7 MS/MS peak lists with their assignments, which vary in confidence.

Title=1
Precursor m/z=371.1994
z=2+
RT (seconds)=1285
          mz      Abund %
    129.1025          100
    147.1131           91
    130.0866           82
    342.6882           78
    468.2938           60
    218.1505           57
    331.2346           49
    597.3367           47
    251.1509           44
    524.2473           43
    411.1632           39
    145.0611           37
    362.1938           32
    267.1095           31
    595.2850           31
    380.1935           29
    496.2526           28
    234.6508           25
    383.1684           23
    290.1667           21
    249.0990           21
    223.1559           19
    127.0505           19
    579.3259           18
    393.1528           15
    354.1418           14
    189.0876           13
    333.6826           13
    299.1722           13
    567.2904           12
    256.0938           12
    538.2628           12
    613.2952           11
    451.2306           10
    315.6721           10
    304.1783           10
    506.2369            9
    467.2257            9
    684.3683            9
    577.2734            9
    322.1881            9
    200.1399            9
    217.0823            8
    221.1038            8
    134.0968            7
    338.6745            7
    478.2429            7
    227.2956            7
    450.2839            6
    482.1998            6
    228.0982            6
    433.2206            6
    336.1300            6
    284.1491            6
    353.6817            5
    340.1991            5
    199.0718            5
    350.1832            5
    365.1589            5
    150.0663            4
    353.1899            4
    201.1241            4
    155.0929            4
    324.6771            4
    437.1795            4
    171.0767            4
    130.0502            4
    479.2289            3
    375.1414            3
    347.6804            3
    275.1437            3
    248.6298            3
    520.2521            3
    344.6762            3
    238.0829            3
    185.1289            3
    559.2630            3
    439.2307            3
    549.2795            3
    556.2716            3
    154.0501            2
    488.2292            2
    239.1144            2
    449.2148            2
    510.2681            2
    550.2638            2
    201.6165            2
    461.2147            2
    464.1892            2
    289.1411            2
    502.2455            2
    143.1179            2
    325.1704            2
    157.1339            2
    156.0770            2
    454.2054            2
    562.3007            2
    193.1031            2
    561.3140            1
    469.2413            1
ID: GSEHLAK
How sure: secure, 99%
Molecular formula: C31H52N10O11
Calculated monoisotopic mass: 740.3817 Da
Ions assigned: y1 (147.1131), y2 (218.1505), y3 (331.2346), y4 (468.2938), y4++ (234.6508), y5 (597.3367), y5++ (299.1722), y6 (684.3683), y6++ (342.6882), b2 (145.0611), b4 (411.1632), b5 (524.2473), b6 (595.2850), y1-H2O (129.1025), y1-NH3 (130.0866), y2-H2O (200.1399), y2-NH3 (201.1241), y4-H2O (450.2839), y5-H2O (579.3259), y5-H2O++ (290.1667), y6-H2O++ (333.6826), b2-H2O (127.0505), b3-H2O (256.0938), b4-H2O (393.1528), b5-H2O (506.2369), b6-H2O (577.2734), b6-H2O++ (289.1411), a4 (383.1684), a5 (496.2526), a6 (567.2904), precursor-H2O++ (362.1938), int. LA-CO (157.1339), int. LA (185.1289), int. SE-CO (189.0876), int. SE-H2O (199.0718), int. SE (217.0823), int. HL-CO (223.1559), int. EH-CO (239.1144), int. EH-H2O (249.0990), int. HL (251.1509), int. EH (267.1095), int. HLA (322.1881), int. SEH-H2O (336.1300), int. SEH (354.1418), int. EHL (380.1935), int. EHLA (451.2306), int. SEHL (467.2257)

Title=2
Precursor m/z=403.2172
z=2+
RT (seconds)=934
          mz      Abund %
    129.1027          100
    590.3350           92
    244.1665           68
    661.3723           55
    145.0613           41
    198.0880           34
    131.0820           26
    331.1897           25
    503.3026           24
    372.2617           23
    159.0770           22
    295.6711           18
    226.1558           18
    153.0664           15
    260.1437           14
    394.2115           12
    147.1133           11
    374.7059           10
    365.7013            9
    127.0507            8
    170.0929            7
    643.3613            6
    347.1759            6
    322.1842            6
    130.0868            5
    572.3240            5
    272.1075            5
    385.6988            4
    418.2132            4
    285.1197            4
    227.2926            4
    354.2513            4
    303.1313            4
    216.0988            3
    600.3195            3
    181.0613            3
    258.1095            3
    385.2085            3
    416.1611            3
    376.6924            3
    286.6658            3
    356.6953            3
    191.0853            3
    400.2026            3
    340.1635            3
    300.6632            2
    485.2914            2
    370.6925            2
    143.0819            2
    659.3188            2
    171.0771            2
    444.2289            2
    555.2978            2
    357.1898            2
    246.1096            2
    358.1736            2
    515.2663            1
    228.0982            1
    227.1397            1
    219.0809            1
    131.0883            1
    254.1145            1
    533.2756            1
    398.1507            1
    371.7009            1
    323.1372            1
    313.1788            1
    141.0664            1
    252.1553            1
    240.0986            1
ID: GSASMKPK
How sure: secure, 99%
Molecular formula: C33H60N10O11S
Calculated monoisotopic mass: 804.4164 Da
Ions assigned: y1 (147.1133), y2 (244.1665), y3 (372.2617), y4 (503.3026), y4++ (252.1553), y5 (590.3350), y5++ (295.6711), y6 (661.3723), y6++ (331.1897), y7++ (374.7059), b2 (145.0613), b3 (216.0988), b4 (303.1313), b7 (659.3188), y1-H2O (129.1027), y1-NH3 (130.0868), y2-H2O (226.1558), y2-NH3 (227.1397), y3-H2O (354.2513), y4-H2O (485.2914), y5-H2O (572.3240), y5-H2O++ (286.6658), y6-H2O (643.3613), y6-H2O++ (322.1842), y7-H2O++ (365.7013), b2-H2O (127.0507), b3-H2O (198.0880), b4-H2O (285.1197), b5-H2O (416.1611), precursor-H2O++ (394.2115), int. SA-CO (131.0820), int. SA-H2O (141.0664), int. SA (159.0770), int. SM-CO (191.0853), int. SM (219.0809), int. SAS-H2O (228.0982), int. SAS (246.1096), int. MK (260.1437), int. SMK (347.1759), int. ASMK (418.2132), int. SMKP (444.2289), y1-NH3 13C (131.0883)

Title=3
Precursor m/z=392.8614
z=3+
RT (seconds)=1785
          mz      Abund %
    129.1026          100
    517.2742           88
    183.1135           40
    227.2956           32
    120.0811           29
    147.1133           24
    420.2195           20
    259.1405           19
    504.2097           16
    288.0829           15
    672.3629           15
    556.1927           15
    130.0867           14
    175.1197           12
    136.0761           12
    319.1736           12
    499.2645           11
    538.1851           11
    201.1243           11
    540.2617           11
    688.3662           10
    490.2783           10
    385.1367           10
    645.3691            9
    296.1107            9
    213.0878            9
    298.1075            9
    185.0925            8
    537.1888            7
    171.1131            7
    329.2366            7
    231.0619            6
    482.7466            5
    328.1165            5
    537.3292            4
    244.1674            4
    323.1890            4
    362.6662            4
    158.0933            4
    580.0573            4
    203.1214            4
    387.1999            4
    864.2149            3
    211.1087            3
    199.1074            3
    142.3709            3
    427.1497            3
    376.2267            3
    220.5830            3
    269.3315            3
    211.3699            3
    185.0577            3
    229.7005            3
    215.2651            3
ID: PDDGFKPTSGR
How sure: secure, 99%
Molecular formula: C50H77N15O18
Calculated monoisotopic mass: 1175.5571 Da
Ions assigned: y1 (175.1197), y3 (319.1736), y4 (420.2195), y5 (517.2742), y5++ (259.1405), y6 (645.3691), y6++ (323.1890), y9++ (482.7466), y10++ (540.2617), b2 (213.0878), b3 (328.1165), b4 (385.1367), y1-NH3 (158.0933), y5-H2O (499.2645), a2 (185.0925), int. DDG (288.0829), imm(F) (120.0811)

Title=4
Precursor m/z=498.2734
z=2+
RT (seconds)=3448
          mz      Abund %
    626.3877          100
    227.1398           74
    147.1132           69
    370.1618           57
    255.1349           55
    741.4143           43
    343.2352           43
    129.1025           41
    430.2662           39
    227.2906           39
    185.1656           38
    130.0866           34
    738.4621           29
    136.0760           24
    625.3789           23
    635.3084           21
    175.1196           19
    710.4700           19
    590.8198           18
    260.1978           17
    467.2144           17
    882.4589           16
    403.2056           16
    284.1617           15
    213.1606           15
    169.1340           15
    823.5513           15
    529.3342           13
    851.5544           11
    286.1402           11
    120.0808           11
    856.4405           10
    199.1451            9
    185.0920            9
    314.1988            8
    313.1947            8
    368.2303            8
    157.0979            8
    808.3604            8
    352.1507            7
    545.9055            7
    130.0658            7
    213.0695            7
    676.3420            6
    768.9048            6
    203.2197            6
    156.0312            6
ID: (+26)-LDDPVSPVK
How sure: probable, 85%
Close rivals: something unlisted (outside chance, 15%)
Calculated monoisotopic mass: 994.5335 Da
Ions assigned: y1 (147.1132), y3 (343.2352), y4 (430.2662), y5 (529.3342), y6 (626.3877), y7 (741.4143), y8 (856.4405), b2 (255.1349), b3 (370.1618), b4 (467.2144), y1-H2O (129.1025), y1-NH3 (130.0866), b3-H2O (352.1507), b6-H2O (635.3084), a2 (227.1398), int. SP-CO (157.0979), int. SP (185.0920), int. PVS (284.1617)

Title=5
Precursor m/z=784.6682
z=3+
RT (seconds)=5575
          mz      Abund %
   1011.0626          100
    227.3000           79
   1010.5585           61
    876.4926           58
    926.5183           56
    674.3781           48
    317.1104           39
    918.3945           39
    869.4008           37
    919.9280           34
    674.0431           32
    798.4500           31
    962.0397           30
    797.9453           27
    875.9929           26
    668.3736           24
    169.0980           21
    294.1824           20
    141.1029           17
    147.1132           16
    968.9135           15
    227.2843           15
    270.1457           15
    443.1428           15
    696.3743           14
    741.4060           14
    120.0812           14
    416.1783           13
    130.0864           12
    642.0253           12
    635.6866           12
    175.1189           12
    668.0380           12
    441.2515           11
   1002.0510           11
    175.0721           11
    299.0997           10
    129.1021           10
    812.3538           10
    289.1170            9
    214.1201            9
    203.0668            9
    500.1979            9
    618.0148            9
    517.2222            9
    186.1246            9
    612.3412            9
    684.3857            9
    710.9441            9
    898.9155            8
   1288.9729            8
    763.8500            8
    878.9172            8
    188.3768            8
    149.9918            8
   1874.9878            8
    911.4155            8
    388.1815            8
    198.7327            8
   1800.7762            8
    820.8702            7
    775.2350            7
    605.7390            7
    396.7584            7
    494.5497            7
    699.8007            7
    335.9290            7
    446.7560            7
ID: DSNVTPDDDVSGMRS(ph)PSAFFK
How sure: favoured, 70%
Close rivals: DSNVTPDDDVS(ph)GMRSPSAFFK (outside chance, 25%)
Too few site-determining ions to place the modification firmly.
Ions assigned (best match): y1 (147.1132), y2 (294.1824), y3 (441.2515), y6 (696.3743), y14++ (812.3538), y16++ (918.3945), y17++ (968.9135), b2 (203.0668), b3 (317.1104), b4 (416.1783), b5 (517.2222), y1-H2O (129.1021), y1-NH3 (130.0864), y15-H3PO4++ (820.8702), y16-H3PO4++ (869.4008), y17-H3PO4++ (919.9280), b3-H2O (299.0997), b5-NH3 (500.1979), a2 (175.0721), a3 (289.1170), a4 (388.1815), int. PDDD (443.1428), imm(F) (120.0812)

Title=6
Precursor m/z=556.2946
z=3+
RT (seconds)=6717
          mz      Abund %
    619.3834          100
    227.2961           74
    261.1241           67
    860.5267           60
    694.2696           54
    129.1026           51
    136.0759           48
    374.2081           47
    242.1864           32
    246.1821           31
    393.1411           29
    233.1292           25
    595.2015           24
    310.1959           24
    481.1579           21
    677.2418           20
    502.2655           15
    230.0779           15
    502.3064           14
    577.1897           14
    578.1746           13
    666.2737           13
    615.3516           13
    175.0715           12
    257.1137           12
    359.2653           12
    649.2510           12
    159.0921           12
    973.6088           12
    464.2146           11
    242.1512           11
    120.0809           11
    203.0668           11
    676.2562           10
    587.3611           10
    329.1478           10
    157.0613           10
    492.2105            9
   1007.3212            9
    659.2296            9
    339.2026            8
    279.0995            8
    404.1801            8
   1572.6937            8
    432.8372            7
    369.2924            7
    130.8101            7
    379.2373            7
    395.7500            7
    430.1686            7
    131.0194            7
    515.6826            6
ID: SDYDNVIGALPYLKV
How sure: secure, 99%
Molecular formula: C77H119N17O24
Calculated monoisotopic mass: 1665.8614 Da
Ions assigned: y2 (246.1821), y3 (359.2653), y5 (619.3834), y5++ (310.1959), y8 (860.5267), y9 (973.6088), b2 (203.0668), b4 (481.1579), b5 (595.2015), b6 (694.2696), b5-H2O (577.1897), b5-NH3 (578.1746), b6-H2O (676.2562), b6-NH3 (677.2418), a2 (175.0715), a6 (666.2737), int. DN (230.0779), int. PY-CO (233.1292), int. IGA (242.1512), int. LK (242.1864), int. PY (261.1241), int. DY (279.0995), int. DNV (329.1478), int. GALP (339.2026), int. LPY (374.2081), int. YDN (393.1411), int. YDNV (492.2105), int. PYLK (502.3064), imm(Y) (136.0759)

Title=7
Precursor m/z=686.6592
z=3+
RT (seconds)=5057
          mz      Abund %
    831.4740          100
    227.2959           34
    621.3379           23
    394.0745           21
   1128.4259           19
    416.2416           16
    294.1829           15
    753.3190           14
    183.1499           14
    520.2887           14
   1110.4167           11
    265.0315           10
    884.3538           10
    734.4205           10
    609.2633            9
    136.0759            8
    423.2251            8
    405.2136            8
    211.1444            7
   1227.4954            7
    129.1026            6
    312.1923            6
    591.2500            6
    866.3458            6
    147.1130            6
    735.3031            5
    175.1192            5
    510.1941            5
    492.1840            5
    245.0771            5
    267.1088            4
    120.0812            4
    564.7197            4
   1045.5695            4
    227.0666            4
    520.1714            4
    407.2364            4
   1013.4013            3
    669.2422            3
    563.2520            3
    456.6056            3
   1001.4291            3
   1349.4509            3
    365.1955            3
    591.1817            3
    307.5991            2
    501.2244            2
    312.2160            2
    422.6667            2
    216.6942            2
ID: EHN(deam)GAVSGMEDVPITPFTR
How sure: probable, 95%
Molecular formula: C88H136N24O31S
Calculated monoisotopic mass: 2056.9524 Da
Ions assigned: y1 (175.1192), y4 (520.2887), y5 (621.3379), y6 (734.4205), y7 (831.4740), y7++ (416.2416), y9 (1045.5695), b2 (267.1088), b5 (510.1941), b6 (609.2633), b8 (753.3190), b9 (884.3538), b10 (1013.4013), b11 (1128.4259), b11++ (564.7197), b12 (1227.4954), y7-H2O++ (407.2364), b5-H2O (492.1840), b6-H2O (591.2500), b8-H2O (735.3031), b9-H2O (866.3458), b11-H2O (1110.4167), int. PI-CO (183.1499), int. PI (211.1444), int. ED-H2O (227.0666), int. ED (245.0771), int. PIT-H2O (294.1829), int. PIT (312.1923), imm(F) (120.0812)

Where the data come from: This sample is of Arabidopsis thaliana origin. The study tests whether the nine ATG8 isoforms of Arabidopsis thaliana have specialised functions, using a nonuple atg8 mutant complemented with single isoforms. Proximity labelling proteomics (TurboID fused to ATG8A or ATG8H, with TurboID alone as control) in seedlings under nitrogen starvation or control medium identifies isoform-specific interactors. The sample: strain: Col-0; material: seedlings, 7-day-old; extract: streptavidin pull-down of biotinylated proteins, on-bead trypsin digest. The proteins underwent trypsin digestion. How were the spectra acquired? On Orbitrap Exploris 480, using HCD.